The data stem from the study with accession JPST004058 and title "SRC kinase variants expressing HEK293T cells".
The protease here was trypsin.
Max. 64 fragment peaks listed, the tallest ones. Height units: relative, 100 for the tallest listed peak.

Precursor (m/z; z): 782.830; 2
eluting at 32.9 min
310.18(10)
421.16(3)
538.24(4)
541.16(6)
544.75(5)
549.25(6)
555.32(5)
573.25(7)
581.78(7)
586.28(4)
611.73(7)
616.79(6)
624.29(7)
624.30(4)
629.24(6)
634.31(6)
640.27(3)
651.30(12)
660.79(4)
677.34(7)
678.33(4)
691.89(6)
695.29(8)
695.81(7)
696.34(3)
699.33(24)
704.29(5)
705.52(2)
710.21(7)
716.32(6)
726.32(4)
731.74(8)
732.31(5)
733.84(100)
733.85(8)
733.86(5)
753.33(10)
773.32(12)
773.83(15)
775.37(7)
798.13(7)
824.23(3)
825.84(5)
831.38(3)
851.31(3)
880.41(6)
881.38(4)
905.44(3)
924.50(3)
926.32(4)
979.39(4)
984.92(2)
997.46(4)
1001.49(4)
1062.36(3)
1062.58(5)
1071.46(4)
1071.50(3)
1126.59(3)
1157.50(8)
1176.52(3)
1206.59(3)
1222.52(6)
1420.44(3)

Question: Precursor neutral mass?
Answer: The m/z less the proton mass (1.00728), all multiplied by 2, is 1563.645 Da.

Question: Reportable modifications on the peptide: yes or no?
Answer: Yes. Reportable: phosphorylation on S1.

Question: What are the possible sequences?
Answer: S[Phospho]PRDWEQFEYK - high, 99%

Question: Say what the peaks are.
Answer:
310.18	y(2)
421.16	b(3)
586.28	y(4)
624.29	b(5)-H3PO4
660.79	b(10)-H3PO4++
696.34	y(5)-H2O
699.33	y(10)++
733.84	parent-H3PO4++
753.33	b(6)-H3PO4
773.83	parent-H2O++
851.31	b(6)
881.38	b(7)-H3PO4
979.39	b(7)
1157.50	b(9)-H3PO4

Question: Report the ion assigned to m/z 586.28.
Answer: Ion: y(4). m/z: 586.28. Corresponds to the last 4 residues (FEYK), charge 1+.

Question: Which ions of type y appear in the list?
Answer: y2, y4 and y10.